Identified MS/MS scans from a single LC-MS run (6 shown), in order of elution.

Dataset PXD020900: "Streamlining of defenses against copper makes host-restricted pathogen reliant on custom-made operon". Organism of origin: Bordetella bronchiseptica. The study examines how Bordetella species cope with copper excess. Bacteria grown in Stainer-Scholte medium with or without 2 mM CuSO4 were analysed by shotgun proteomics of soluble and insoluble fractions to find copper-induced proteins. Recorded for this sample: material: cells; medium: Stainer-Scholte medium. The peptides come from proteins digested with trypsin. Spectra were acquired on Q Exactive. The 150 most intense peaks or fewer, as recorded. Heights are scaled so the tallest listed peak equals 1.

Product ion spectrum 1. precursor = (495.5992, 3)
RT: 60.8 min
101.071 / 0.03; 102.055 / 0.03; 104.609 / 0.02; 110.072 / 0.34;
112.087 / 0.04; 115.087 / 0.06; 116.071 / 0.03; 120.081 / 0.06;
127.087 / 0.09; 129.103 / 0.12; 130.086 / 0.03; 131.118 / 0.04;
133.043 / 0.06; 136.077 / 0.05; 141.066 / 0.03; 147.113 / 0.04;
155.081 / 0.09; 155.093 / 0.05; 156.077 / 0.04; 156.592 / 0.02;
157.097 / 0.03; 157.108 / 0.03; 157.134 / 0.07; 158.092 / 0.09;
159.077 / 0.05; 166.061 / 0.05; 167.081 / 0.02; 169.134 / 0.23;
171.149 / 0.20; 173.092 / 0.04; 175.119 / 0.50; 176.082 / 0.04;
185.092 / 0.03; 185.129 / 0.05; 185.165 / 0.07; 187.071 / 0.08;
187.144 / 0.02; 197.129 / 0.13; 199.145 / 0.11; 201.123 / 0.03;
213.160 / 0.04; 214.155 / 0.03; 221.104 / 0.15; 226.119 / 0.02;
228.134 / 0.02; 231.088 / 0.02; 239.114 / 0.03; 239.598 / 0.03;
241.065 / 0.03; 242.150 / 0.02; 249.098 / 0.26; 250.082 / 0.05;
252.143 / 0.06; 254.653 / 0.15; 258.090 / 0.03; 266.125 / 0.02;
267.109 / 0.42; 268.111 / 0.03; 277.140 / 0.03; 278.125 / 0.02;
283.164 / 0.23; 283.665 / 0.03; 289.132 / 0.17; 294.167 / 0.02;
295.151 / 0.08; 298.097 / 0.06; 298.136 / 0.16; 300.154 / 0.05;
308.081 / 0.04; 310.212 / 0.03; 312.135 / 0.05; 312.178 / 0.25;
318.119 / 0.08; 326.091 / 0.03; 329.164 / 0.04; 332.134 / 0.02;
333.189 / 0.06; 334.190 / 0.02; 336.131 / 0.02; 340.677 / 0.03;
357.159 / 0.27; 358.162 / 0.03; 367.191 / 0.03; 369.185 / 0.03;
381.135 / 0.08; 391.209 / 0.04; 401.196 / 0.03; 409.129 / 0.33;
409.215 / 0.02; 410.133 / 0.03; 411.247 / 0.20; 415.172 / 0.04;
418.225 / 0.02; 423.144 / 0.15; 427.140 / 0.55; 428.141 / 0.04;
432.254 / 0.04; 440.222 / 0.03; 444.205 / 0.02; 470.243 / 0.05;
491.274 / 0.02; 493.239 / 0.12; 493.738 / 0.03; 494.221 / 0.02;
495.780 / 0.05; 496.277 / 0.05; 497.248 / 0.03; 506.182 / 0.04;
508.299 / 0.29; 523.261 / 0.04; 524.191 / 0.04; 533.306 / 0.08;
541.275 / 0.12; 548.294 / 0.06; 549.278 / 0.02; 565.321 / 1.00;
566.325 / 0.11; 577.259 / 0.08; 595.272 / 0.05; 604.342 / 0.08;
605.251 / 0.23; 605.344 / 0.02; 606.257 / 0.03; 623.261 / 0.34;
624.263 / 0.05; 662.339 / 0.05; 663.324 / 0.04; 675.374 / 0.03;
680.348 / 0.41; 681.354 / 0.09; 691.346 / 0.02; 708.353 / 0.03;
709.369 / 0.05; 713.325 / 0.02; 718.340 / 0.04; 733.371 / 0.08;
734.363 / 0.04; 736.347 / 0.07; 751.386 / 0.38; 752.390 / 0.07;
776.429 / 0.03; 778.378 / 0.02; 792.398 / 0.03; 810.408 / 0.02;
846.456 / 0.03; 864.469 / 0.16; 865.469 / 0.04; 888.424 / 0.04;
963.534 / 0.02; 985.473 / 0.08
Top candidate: RPDATPATAATVASR, probability 90%
Theoretical neutral mass: 1483.7743 Da; Error: +1.0 ppm; Protein's organism: Bordetella bronchiseptica; Residues the ladder does not order: R1-D3, P6-A7, A13-S14
Peaks accounted for:
- 175.119: y1
- 541.275: b5
- 158.092: y1-NH3
- 533.306: y5
- 604.342: y6
- 333.189: y3
- 709.369: b7
- 432.254: y4
- 523.261: b5-H2O
- 112.087: imm R-NH3
- 792.398: b8-H2O
- 440.222: b4
- 157.108: y1-H2O
- 776.429: y8
- 675.374: y7
- 369.185: b3
- 691.346: b7-H2O
- 810.408: b8
- 334.190: y3 13C
- 294.167: y6-NH3++
- 605.344: y6 13C
Probable co-eluting peptide: EHC(cam)PVLADGPVHR, charge 3, m/z 496.25; its peaks: b2 267.109, y2 312.178, y3 411.247, b3 427.140, y4 508.299, b4 524.191, y5 565.321, b5 623.261, y6 680.348, b6 736.347, y7 751.386, y8 864.469, y9 963.534

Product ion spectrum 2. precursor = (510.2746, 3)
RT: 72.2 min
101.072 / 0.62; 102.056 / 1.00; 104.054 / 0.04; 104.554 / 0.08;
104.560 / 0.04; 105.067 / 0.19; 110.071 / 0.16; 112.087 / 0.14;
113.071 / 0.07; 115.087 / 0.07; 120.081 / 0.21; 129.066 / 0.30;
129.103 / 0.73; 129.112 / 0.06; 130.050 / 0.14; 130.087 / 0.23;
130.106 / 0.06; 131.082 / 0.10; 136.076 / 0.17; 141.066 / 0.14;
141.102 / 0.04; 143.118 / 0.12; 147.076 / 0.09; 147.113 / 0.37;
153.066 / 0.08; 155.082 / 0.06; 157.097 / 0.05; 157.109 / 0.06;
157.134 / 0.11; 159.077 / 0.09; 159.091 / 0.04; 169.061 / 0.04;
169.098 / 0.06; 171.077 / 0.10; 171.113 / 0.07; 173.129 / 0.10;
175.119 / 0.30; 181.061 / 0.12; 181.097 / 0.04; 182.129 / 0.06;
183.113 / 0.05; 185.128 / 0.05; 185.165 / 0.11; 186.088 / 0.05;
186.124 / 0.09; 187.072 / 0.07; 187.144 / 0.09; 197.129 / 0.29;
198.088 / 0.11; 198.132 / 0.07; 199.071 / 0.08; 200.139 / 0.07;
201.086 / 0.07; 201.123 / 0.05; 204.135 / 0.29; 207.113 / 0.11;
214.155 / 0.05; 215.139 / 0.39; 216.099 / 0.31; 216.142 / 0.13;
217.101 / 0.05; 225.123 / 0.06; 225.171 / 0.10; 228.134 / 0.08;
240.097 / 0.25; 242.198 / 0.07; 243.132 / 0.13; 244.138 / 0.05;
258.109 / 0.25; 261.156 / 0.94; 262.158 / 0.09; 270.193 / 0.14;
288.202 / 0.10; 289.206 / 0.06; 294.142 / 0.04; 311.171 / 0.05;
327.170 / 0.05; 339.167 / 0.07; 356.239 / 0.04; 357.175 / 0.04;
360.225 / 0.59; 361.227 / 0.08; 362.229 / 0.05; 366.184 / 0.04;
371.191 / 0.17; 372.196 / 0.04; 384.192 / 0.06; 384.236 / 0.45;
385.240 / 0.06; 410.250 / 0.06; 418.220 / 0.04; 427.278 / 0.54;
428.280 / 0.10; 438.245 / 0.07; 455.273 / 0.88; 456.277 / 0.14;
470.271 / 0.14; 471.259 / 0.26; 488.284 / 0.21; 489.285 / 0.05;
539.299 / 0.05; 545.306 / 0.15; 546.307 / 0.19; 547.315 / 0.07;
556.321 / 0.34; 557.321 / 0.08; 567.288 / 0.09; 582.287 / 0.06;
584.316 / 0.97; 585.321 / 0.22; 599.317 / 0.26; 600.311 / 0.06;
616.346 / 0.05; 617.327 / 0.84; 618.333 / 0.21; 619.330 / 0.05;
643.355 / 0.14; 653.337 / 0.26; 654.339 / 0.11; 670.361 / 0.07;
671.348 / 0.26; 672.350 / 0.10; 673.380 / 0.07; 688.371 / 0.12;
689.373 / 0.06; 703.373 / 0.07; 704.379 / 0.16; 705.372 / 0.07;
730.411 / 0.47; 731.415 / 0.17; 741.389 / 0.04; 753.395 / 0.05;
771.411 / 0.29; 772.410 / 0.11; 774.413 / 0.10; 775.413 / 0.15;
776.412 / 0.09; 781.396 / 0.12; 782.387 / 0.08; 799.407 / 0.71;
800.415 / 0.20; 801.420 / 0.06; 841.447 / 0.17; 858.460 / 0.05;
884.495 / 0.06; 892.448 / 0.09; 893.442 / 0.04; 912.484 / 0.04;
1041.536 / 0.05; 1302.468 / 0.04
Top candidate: RINAESQIEQVGGK, probability 99%
Theoretical neutral mass: 1527.8005 Da; Error: +0.9 ppm; Protein's organism: Bordetella bronchiseptica; Residues the ladder does not order: R1-I2
Peaks accounted for:
- 102.056: imm E
- 584.316: b5
- 261.156: y3
- 455.273: b4
- 617.327: y6
- 129.103: y1-H2O
- 799.407: b7
- 101.072: imm Q
- 360.225: y4
- 427.278: a4
- 730.411: y7
- 384.236: b3
- 147.113: y1
- 556.321: a5
- 216.099: internal SQ
- 204.135: y2
- 771.411: a7
- 599.317: y6-H2O
- 471.259: y5-NH3
- 653.337: b6-H2O
- 671.348: b6
- 258.109: internal EQ
- 240.097: internal EQ-H2O
- 130.087: y1-NH3
- 585.321: b5 13C
- 618.333: y6 13C
- 488.284: y5
- 800.415: b7 13C
- 731.415: y7 13C
- 371.191: internal QIE
- 841.447: y8-NH3
- 112.087: imm R-NH3
- 456.277: b4 13C
- 270.193: b2
- 643.355: a6
- 781.396: b7-H2O
- 198.088: internal SQ-H2O
- 772.410: a7 13C
- 654.339: b6-H2O 13C
- 672.350: b6 13C
- 131.082: y3++
- 428.280: a4 13C
- 567.288: b5-NH3
- 186.124: y2-H2O
- 262.158: y3 13C
- 228.134: internal IN
- 782.387: b7-NH3
- 557.321: a5 13C
- 361.227: y4 13C
- 200.139: internal IN-CO
- 339.167: internal EQV-H2O
- 201.086: internal AE
- 438.245: b4-NH3
- 242.198: a2
- 129.112: a1
- 801.420: b7 13C2
- 884.495: a8
- 385.240: b3 13C
- 186.088: internal NA
- 327.170: b6-H2O++
- 217.101: internal SQ 13C
- 157.097: internal VG
- 1041.536: b9
- 489.285: y5 13C
- 372.196: internal QIE 13C
- 357.175: internal EQV
- 912.484: b8
- 356.239: a3
Probable co-eluting peptide: ELASAGAEIR, charge 2, m/z 508.77; its peaks: y1 175.119, y2 288.202, y5 545.306, y6 616.346, y7 703.373, y8 774.413

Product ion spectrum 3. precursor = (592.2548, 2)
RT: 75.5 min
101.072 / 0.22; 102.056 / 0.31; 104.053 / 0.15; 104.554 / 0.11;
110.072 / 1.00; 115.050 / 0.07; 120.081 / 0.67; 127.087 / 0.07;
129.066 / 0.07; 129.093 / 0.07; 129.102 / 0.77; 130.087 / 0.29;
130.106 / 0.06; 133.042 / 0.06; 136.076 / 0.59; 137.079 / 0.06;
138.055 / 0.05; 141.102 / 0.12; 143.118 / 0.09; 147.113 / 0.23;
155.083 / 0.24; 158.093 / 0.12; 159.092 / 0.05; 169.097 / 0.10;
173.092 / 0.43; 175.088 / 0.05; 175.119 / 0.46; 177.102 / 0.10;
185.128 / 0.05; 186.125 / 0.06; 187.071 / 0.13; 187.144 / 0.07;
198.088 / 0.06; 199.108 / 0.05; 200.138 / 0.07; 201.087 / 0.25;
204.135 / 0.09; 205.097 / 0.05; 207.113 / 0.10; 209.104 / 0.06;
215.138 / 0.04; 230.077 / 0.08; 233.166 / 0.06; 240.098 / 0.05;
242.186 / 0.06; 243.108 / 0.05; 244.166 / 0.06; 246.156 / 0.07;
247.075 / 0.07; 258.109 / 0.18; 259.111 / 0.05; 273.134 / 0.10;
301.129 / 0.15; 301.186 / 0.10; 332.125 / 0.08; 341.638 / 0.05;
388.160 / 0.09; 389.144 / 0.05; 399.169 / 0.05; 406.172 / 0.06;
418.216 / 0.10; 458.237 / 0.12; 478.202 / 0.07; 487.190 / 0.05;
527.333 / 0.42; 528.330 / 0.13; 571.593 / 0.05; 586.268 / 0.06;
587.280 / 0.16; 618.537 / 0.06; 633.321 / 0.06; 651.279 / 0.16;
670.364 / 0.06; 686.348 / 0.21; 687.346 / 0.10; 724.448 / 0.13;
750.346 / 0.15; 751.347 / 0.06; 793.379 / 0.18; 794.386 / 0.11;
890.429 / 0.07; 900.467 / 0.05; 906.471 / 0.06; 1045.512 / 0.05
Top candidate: GGDGFVEM(ox)AER, probability 99%
Theoretical neutral mass: 1182.4975 Da; Error: -2.1 ppm; Protein's organism: Bordetella bronchiseptica; Residues the ladder does not order: G4-F5, E7-E10
Peaks accounted for:
- 120.081: imm F
- 175.119: y1
- 102.056: imm E
- 686.348: y6-CH4SO
- 651.279: y5
- 587.280: y5-CH4SO
- 104.053: imm M
- 750.346: y6
- 158.093: y1-NH3
- 458.237: y4-CH4SO
- 687.346: y6-CH4SO 13C
- 230.077: b3
- 115.050: b2
- 751.347: y6 13C

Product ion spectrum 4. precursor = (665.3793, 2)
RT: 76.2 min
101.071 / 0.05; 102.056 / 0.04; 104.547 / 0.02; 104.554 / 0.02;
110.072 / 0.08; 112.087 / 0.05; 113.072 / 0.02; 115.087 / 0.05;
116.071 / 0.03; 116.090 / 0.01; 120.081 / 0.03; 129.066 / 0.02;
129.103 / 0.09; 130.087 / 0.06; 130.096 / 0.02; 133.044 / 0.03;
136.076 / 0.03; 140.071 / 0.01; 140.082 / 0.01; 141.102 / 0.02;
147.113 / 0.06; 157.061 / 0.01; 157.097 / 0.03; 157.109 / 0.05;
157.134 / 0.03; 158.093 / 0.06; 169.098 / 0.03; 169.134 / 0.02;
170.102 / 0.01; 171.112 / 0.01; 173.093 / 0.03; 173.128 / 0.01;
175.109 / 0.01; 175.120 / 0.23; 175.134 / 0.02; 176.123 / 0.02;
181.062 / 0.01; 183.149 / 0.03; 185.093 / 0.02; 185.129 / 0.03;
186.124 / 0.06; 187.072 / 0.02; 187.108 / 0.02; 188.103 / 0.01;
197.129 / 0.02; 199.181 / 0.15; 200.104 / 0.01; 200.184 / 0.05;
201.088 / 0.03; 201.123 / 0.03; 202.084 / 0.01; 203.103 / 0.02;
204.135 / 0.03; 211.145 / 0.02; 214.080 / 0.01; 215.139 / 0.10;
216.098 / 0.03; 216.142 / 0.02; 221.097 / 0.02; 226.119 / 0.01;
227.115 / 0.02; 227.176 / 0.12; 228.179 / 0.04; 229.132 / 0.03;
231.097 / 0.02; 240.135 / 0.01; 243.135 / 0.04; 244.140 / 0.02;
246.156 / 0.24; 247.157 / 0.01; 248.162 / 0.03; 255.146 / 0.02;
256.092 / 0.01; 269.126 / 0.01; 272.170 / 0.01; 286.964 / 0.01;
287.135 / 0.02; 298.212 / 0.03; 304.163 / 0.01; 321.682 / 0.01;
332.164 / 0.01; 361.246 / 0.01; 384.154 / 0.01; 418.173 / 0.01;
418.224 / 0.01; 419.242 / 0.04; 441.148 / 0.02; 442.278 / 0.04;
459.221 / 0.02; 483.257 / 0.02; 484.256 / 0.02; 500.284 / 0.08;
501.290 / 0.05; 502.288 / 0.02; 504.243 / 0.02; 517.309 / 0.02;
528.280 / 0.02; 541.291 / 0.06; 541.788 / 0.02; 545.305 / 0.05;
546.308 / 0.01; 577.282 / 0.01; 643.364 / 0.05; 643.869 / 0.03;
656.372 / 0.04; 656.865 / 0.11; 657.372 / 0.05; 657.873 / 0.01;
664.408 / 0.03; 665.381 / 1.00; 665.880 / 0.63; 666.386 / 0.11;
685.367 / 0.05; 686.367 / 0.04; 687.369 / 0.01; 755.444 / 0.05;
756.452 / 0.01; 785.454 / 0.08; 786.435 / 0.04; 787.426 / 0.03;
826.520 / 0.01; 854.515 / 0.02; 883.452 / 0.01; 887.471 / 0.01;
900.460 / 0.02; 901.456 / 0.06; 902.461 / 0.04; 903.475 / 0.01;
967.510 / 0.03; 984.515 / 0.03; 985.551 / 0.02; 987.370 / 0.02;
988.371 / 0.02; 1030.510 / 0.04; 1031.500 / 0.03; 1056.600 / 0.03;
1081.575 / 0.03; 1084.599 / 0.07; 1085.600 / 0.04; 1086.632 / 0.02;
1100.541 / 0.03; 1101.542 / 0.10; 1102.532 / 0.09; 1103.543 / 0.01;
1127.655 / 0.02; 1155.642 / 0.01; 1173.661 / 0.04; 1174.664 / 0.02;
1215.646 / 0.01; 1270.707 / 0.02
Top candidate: RSTTVPLVTEAR, probability 99%
Theoretical neutral mass: 1328.7412 Da; Error: +2.1 ppm; Protein's organism: Bordetella bronchiseptica; Residues the ladder does not order: T3-V5, T9-E10
Peaks accounted for:
- 665.381: prec++
- 665.880: prec++ 13C
- 246.156: y2
- 175.120: y1
- 656.865: prec-NH3++
- 666.386: prec++ 13C2
- 785.454: y7
- 1084.599: b10
- 158.093: y1-NH3
- 545.305: b5
- 657.372: prec-NH3++ 13C
- 157.109: y1-H2O
- 112.087: imm R-NH3
- 755.444: b7
- 102.056: imm E
- 656.372: prec-H2O++
- 1085.600: b10 13C
- 419.242: b8-NH3++
- 1173.661: y11
- 229.132: y2-NH3
- 1174.664: y11 13C
- 1086.632: y10
- 854.515: b8
- 176.123: y1 13C
- 459.221: y4-NH3
- 517.309: a5
- 227.115: b2-NH3
- 528.280: b5-NH3
- 1155.642: b11
- 247.157: y2 13C
- 756.452: b7 13C
- 321.682: b6++
- 546.308: b5 13C
- 826.520: a8
- 657.873: prec-NH3++ 13C2
Probable co-eluting peptide: ILAENTGQPVER, charge 2, m/z 663.85; its peaks: b2 227.176, b3 298.212, y2 304.163, y4 500.284, y6 685.367, y8 900.460, y10 1100.541

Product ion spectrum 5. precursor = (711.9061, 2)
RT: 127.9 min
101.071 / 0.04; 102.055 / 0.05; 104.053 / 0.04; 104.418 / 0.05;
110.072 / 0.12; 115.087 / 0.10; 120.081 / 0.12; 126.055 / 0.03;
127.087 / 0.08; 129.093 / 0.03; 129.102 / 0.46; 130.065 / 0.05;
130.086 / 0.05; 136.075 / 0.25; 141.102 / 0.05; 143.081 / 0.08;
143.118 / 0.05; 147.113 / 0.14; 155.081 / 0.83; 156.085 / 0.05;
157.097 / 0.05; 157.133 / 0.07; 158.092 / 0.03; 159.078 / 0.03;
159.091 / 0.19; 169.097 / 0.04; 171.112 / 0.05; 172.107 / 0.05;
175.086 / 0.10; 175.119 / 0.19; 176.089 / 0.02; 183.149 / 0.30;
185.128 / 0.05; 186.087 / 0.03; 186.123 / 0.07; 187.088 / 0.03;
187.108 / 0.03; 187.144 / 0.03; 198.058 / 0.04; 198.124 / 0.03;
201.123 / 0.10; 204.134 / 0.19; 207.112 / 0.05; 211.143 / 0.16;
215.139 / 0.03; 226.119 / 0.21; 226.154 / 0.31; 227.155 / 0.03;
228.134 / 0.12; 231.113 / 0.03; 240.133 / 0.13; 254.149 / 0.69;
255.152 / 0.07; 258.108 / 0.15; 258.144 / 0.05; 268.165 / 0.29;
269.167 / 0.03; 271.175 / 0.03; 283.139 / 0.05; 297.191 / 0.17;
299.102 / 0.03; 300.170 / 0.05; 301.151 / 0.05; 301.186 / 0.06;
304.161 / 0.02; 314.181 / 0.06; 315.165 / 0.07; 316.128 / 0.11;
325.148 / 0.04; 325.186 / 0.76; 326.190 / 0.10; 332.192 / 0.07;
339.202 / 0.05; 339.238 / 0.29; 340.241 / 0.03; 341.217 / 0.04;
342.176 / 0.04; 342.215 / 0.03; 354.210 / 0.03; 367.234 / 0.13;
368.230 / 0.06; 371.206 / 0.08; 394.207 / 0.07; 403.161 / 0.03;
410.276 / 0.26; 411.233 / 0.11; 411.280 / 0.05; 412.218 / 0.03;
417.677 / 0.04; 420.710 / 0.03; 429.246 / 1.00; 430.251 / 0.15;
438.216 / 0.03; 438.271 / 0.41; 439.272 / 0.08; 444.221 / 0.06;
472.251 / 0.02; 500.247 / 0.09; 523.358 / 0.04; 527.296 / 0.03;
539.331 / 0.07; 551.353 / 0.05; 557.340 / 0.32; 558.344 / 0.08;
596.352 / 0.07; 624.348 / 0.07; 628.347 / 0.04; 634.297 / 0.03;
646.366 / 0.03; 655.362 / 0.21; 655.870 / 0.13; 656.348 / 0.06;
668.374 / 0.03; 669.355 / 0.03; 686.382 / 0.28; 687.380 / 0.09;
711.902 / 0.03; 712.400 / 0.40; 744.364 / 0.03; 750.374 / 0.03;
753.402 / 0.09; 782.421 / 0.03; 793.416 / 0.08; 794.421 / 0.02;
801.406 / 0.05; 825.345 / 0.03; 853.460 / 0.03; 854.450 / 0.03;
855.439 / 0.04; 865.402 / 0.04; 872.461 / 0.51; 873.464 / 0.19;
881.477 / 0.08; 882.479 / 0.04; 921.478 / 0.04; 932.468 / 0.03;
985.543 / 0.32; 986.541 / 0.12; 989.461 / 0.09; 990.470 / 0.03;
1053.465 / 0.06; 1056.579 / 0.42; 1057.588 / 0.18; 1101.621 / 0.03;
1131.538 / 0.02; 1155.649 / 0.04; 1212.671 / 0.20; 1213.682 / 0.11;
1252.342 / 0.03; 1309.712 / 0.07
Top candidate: IPGVALWEKPQGK, probability 99%
Theoretical neutral mass: 1421.8031 Da; Error: -3.8 ppm; Protein's organism: Bordetella bronchiseptica; Residues the ladder does not order: none
Peaks accounted for:
- 429.246: y4
- 325.186: internal PGVA
- 254.149: internal PGV
- 872.461: y7
- 129.102: y1-H2O
- 1056.579: y9
- 438.271: b5
- 985.543: y8
- 557.340: y5
- 183.149: a2
- 268.165: b3
- 339.238: a4
- 686.382: y6
- 410.276: a5
- 655.362: y12++
- 1212.671: y11
- 159.091: imm W
- 873.464: y7 13C
- 204.134: y2
- 1057.588: y9 13C
- 211.143: b2
- 430.251: y4 13C
- 147.113: y1
- 655.870: y12++ 13C
- 367.234: b4
- 228.134: internal GVA
- 986.541: y8 13C
- 411.233: y4-H2O
- 1213.682: y11 13C
- 326.190: internal PGVA 13C
- 500.247: internal ALWE
- 687.380: y6 13C
- 558.344: y5 13C
- 371.206: internal ALW
- 439.272: b5 13C
- 315.165: y3-NH3
- 332.192: y3
- 1309.712: y12
- 186.123: y2-H2O
- 624.348: internal PGVALW
- 255.152: internal PGV 13C
- 314.181: y3-H2O
- 444.221: internal WEK
- 551.353: b6
- 130.086: y1-NH3
- 283.139: internal PQG
- 411.280: a5 13C
- 102.055: imm E
- 855.439: y7-NH3
- 523.358: a6
- 101.071: imm Q
- 1155.649: y10
- 341.217: internal GVAL
- 711.902: prec++
- 269.167: b3 13C
- 668.374: y6-H2O
- 669.355: y6-NH3
- 187.108: y2-NH3
- 340.241: a4 13C
- 854.450: y7-H2O
- 412.218: y4-NH3
- 354.210: internal KPQ
- 646.366: y12-H2O++

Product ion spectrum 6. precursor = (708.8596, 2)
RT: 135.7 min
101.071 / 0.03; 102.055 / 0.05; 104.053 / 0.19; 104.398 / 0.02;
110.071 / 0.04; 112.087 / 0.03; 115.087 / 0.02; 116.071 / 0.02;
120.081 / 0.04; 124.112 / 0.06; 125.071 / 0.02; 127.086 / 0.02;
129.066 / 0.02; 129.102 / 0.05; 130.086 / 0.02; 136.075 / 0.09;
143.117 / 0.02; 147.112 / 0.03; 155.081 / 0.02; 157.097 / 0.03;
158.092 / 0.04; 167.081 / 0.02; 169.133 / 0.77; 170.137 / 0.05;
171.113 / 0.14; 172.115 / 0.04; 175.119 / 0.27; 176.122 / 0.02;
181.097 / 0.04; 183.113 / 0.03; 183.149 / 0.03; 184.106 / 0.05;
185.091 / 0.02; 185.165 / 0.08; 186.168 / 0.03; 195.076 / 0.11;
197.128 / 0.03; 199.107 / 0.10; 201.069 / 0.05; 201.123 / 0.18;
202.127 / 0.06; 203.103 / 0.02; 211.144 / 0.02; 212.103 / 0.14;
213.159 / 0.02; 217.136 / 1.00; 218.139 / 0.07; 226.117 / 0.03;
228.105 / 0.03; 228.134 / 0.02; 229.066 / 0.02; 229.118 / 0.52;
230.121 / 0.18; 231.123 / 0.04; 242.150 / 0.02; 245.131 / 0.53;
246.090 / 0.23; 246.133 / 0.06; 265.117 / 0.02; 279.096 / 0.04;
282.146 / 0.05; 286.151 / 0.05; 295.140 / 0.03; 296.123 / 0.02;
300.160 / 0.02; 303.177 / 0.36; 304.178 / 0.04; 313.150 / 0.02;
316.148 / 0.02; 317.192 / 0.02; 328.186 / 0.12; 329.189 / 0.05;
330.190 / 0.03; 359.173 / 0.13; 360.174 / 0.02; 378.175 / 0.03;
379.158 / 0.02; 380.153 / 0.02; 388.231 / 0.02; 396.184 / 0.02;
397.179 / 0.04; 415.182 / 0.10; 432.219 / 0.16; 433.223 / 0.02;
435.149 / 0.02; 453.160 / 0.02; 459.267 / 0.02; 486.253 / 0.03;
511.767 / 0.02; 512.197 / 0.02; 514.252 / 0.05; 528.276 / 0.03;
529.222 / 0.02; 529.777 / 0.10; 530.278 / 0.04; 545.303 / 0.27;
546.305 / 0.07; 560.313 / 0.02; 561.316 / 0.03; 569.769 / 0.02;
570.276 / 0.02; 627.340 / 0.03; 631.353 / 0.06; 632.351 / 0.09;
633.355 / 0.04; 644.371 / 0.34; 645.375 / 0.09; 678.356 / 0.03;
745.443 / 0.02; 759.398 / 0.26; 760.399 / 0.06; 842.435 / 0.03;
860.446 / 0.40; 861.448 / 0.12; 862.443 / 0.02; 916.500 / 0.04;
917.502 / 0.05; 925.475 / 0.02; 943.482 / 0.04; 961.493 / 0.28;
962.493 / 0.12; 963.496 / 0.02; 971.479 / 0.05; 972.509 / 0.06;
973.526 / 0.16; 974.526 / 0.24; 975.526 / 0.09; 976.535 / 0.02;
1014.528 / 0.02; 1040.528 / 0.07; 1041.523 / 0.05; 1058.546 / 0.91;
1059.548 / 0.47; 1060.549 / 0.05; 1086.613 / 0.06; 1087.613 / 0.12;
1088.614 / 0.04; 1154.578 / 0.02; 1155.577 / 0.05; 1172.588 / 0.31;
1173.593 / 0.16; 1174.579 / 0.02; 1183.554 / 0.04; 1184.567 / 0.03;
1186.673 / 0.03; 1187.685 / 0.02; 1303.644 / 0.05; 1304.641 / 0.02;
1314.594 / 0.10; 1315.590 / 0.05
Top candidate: IMNPTTDVLEQR, probability 99%
Theoretical neutral mass: 1415.7079 Da; Error: -2.3 ppm; Protein's organism: Bordetella bronchiseptica; Residues the ladder does not order: I1-M2
Peaks accounted for:
- 217.136: a2
- 1058.546: y9
- 245.131: b2
- 1059.548: y9 13C
- 860.446: y7
- 303.177: y2
- 644.371: y5
- 1172.588: y10
- 961.493: y8
- 175.119: y1
- 545.303: y4
- 759.398: y6
- 246.090: internal MN
- 104.053: imm M
- 432.219: y3
- 1173.593: y10 13C
- 171.113: internal PT-CO
- 212.103: internal NP
- 359.173: b3
- 861.448: y7 13C
- 328.186: internal DVL
- 962.493: y8 13C
- 415.182: internal PTTD
- 199.107: internal PT
- 529.777: y9++
- 645.375: y5 13C
- 185.165: internal VL-CO
- 218.139: a2 13C
- 1040.528: y9-H2O
- 546.305: y4 13C
- 760.399: y6 13C
- 246.133: b2 13C
- 329.189: internal DVL 13C
- 184.106: internal NP-CO
- 102.055: imm E
- 286.151: y2-NH3
- 514.252: internal PTTDV
- 1060.549: y9 13C2
- 1041.523: y9-H2O 13C
- 158.092: y1-NH3
- 530.278: y9++ 13C
- 172.115: internal PT-CO 13C
- 943.482: y8-H2O
- 304.178: y2 13C
- 181.097: internal PT-H2O
- 528.276: y4-NH3
- 101.071: imm Q
- 186.168: internal VL-CO 13C
- 295.140: internal NPT-H2O
- 627.340: y5-NH3
- 842.435: y7-H2O
- 112.087: imm R-NH3
- 213.159: internal VL
- 185.091: internal TT-H2O
- 176.122: y1 13C
- 433.223: y3 13C
- 313.150: internal NPT
- 1154.578: y10-H2O
- 316.148: internal TDV
- 963.496: y8 13C2
- 203.103: internal TT
- 360.174: b3 13C